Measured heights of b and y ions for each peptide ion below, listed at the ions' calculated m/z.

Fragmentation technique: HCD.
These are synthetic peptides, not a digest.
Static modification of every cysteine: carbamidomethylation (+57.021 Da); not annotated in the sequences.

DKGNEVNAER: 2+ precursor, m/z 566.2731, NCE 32
175.119,27 [y1];
244.129,13 [b2];
489.242,22 [y4];
508.760,23 [y9++];
588.310,21 [y5];
717.353,5 [y6];
831.396,24 [y7];
888.417,100 [y8]

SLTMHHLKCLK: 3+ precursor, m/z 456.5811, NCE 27
147.113,4 [y1];
201.123,11 [b2];
260.197,2 [y2];
302.171,2 [b3];
331.207,1 [y5++];
399.736,5 [y6++];
420.228,4 [y3];
468.266,24 [y7++];
533.786,12 [y8++];
548.323,5 [y4];
584.310,100 [y9++];
640.852,7 [y10++];
661.407,6 [y5];
798.465,10 [y6];
935.524,3 [y7]

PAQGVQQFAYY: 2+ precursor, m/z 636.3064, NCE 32
169.097,4 [b2];
182.081,95 [y1];
297.156,36 [b3];
345.145,88 [y2];
354.177,31 [b4];
453.246,59 [b5];
581.304,44 [b6];
709.363,100 [b7];
856.431,42 [b8];
927.468,59 [b9];
1090.532,8 [b10]

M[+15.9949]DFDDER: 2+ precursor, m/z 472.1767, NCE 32
175.119,28 [y1];
263.070,18 [b2];
304.162,100 [y2];
341.146,3 [y5++];
410.138,6 [b3];
419.188,31 [y3];
534.215,54 [y4];
681.284,44 [y5];
796.311,27 [y6]

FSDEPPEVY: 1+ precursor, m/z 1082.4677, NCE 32
182.081,3 [y1];
235.108,1 [b2];
281.150,2 [y2];
350.135,4 [b3];
410.192,1 [y3];
479.177,2 [b4];
507.245,12 [y4];
576.230,3 [b5];
604.298,100 [y5];
673.283,3 [b6];
802.325,4 [b7];
901.394,6 [b8]